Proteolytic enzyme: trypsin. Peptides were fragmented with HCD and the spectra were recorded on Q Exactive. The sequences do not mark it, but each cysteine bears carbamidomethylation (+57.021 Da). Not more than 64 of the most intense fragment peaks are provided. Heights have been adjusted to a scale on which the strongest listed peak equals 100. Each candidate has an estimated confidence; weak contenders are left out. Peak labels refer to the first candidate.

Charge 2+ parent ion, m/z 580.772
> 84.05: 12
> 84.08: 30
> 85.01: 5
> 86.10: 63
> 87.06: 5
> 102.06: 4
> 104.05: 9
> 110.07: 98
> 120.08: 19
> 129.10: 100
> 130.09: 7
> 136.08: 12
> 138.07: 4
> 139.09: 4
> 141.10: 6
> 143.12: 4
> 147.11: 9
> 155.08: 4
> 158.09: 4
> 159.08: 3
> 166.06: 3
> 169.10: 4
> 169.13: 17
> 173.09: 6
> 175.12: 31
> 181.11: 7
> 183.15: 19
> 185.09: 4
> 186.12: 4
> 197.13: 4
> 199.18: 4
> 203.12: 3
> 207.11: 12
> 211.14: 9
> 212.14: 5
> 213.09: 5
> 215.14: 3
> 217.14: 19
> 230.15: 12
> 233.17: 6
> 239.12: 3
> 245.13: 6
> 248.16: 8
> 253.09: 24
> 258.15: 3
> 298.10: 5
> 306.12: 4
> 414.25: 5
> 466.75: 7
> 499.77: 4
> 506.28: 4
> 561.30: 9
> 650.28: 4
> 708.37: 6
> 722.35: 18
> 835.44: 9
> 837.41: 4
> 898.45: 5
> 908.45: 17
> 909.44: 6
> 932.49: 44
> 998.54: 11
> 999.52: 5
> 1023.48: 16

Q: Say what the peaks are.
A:
ion	m/z
E-H2O immonium	84.05
L/I immonium	86.10
E immonium	102.06
H immonium	110.07
Y immonium	136.08
y1-NH3	158.09
y1	175.12
b2	253.09
b3-H2O	306.12
y6	708.37
y7	837.41
y8	908.45
y9	1023.48

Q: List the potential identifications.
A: {"HDAEAYLGER": "confident"}
Probable co-eluting peptide: TKPLSEVMTR/2 at m/z 581.32, with b2 230.15, y4 506.28, y6 722.35, y7 835.44, y8 932.49